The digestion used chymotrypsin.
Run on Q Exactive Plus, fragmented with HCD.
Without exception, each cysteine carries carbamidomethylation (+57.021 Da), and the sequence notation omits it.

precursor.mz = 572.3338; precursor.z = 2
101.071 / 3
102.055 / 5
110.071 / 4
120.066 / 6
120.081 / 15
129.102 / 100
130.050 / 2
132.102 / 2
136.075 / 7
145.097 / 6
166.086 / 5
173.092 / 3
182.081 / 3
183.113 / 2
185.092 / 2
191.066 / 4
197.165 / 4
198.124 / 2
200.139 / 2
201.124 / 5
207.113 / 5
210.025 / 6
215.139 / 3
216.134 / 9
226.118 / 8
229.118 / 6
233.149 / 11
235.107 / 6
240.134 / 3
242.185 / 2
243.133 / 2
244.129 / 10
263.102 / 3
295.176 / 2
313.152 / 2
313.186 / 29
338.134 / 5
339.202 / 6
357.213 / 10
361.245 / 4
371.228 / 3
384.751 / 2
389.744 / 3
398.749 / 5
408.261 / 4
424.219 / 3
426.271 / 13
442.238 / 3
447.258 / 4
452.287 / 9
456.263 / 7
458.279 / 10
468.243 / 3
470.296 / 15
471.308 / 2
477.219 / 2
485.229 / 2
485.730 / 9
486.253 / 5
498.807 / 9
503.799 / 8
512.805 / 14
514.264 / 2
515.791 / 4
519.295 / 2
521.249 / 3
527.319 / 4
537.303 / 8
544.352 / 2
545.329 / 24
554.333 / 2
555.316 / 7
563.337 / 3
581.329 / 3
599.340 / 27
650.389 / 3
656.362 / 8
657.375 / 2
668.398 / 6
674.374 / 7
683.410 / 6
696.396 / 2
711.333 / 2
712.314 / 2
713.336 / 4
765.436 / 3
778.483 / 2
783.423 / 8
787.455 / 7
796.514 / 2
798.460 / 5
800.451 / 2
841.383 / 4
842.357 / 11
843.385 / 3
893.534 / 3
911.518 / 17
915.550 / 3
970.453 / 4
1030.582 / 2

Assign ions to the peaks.
y1: 120.066
y2: 233.149
y3: 361.245
y5: 545.329
y6: 674.374
y7: 787.455
y8: 915.550
y8²⁺: 458.279
y9: 1030.582
y9²⁺: 515.791
b2: 229.118
b3: 357.213
b4: 470.296
b5: 599.340
b6: 696.396
b7: 783.423
b8: 911.518
b8²⁺: 456.263
b9²⁺: 512.805
y1-H2O: 102.055
y2-H2O: 215.139
y5-H2O: 527.319
y6-H2O: 656.362
b3-H2O: 339.202
b4-H2O: 452.287
b5-H2O: 581.329
b8-H2O²⁺: 447.258
b9-H2O²⁺: 503.799
a2: 201.124
a6: 668.398
int(PSK-H2O): 295.176
int(PSK): 313.186
int(KLE): 371.228
int(PSKI): 426.271
int(DKLE): 486.253

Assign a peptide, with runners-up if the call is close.
LDKLEPSKIT
Confidence: 99%
Could also be: none in contention

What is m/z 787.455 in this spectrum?
m/z 787.455 is identified as y7, representing the last 7 residues (LEPSKIT), charge 1+.

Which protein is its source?
ATP synthase F(1) complex subunit alpha, mitochondrial (ATP5F1A, P25705), residues 496 to 505.